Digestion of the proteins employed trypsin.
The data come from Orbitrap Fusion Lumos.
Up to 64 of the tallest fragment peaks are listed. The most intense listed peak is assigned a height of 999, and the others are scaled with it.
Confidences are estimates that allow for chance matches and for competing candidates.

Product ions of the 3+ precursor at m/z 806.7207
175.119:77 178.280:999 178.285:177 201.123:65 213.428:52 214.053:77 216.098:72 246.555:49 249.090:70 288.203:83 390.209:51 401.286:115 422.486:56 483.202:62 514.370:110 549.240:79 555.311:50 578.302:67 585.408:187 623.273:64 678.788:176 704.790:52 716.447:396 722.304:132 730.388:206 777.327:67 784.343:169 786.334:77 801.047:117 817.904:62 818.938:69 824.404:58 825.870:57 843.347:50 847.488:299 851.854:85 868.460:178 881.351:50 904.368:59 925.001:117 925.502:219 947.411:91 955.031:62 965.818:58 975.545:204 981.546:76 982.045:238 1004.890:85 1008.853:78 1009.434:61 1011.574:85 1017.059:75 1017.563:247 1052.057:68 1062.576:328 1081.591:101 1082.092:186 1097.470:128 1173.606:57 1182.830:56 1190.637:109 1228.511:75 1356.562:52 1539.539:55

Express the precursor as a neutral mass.
The value is 2417.140 Da, the product of (m/z − 1.00728) and 3.

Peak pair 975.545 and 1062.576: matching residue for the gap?
A residue mass of 87.032, that of serine (S), matches the observed gap of 87.031.

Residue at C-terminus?
Arginine, i.e. R.

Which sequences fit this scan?
TM[Oxidation]PHPGFPTDMQSQMMALLLR
Confidence in the match: almost certain, 99%

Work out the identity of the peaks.
716.447: y(6), 1062.576: y(9), 847.488: y(7), 975.545: y(8), 585.408: y(5), 678.788: b(12)++, 784.343: b(7), 722.304: b(13)++, 1097.470: b(10), 801.047: parent-NH3+++, 401.286: y(3), 514.370: y(4), 1190.637: y(10), 851.854: b(15)++, 288.203: y(2), 549.240: b(10)++, 175.119: y(1), 786.334: b(14)++, 1228.511: b(11), 216.098: int(QS), 249.090: b(2), 777.327: b(14)-H2O++, 817.904: y(14)++, 483.202: b(4), 1009.434: b(18)++, 1173.606: y(10)-NH3, 1356.562: b(12), 843.347: b(15)-NH3++

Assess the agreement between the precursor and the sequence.
From the calculated m/z, 806.7194, an error of +1.6 ppm follows.

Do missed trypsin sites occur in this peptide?
None.

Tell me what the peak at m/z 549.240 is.
m/z 549.240 corresponds to b(10)++, i.e. the first 10 residues (TMPHPGFPTD), charge 2+.